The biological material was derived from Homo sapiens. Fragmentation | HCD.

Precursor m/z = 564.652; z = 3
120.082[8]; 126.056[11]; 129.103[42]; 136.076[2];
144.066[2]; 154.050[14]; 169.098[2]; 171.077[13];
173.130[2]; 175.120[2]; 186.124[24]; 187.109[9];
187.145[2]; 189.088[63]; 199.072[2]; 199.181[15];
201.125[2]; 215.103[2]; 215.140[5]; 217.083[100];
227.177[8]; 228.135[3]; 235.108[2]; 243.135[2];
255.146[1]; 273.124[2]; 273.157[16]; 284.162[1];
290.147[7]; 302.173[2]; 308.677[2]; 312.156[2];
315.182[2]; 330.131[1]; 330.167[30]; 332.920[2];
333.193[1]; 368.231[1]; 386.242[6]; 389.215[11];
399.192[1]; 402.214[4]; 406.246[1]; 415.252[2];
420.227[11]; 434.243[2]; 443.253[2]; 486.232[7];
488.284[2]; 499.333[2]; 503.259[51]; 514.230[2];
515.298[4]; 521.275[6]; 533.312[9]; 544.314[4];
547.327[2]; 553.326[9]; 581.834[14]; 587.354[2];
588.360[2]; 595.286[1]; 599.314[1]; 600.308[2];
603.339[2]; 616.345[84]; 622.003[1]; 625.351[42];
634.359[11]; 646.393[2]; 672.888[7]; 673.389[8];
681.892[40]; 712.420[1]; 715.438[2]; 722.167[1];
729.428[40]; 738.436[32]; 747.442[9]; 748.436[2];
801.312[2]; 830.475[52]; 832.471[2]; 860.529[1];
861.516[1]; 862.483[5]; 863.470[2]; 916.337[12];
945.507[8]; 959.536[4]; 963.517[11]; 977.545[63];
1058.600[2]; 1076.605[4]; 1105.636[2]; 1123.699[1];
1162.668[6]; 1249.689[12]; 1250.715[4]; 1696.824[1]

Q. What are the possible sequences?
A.
1. SEILSGKFTILNVRD | 0.99

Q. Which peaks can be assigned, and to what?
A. 290.147 [y2], 389.215 [y3], 503.259 [y4], 616.345 [y5], 308.677 [y5++], 729.428 [y6], 830.475 [y7], 977.545 [y8], 1105.636 [y9], 553.326 [y9++], 1162.668 [y10], 581.834 [y10++], 1249.689 [y11], 625.351 [y11++], 681.892 [y12++], 738.436 [y13++], 217.083 [b2], 330.167 [b3], 443.253 [b4], 963.517 [b9], 1076.605 [b10], 486.232 [y4-NH3], 599.314 [y5-NH3], 959.536 [y8-H2O], 544.314 [y9-H2O++], 672.888 [y12-H2O++], 199.072 [b2-H2O], 312.156 [b3-H2O], 945.507 [b9-H2O], 1058.600 [b10-H2O], 189.088 [a2], 302.173 [a3], 173.130 [internal-LS-CO], 186.124 [internal-GK], 187.145 [internal-TI-CO], 199.181 [internal-IL-CO], 201.125 [internal-LS], 215.140 [internal-TI], 227.177 [internal-IL], 228.135 [internal-LN], 243.135 [internal-EI], 255.146 [internal-SGK-H2O], 273.157 [internal-SGK], 333.193 [internal-GKF], 386.242 [internal-LSGK], 420.227 [internal-SGKF], 434.243 [internal-GKFT], 120.082 [immonium F], 673.389 [y12-H2O++ 13C]

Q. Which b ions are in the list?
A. b2, b3, b4, b9 and b10.